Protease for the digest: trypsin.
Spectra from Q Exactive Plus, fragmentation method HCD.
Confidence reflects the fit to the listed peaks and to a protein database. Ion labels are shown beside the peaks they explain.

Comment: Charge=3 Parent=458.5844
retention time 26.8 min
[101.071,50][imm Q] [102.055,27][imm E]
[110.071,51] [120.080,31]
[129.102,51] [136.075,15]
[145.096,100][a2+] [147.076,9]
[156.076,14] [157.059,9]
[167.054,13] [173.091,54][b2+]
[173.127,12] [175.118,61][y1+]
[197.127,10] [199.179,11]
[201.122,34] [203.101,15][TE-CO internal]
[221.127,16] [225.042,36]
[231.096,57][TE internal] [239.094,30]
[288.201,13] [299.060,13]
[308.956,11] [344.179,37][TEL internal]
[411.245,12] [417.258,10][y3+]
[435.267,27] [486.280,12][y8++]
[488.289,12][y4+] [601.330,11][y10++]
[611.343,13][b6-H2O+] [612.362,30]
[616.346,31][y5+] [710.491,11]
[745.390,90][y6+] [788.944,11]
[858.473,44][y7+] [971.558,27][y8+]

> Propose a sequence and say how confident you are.
TATELIEQANKR, 0.99

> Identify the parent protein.
ATP synthase subunit b (atpF, Q9KNH1), residues 71 to 82.

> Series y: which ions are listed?
y1, y3, y4, y5, y6, y7, y8 and y10.

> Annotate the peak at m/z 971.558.
mz=971.558; ion=y8+; description=the last 8 residues (LIEQANKR), charge 1+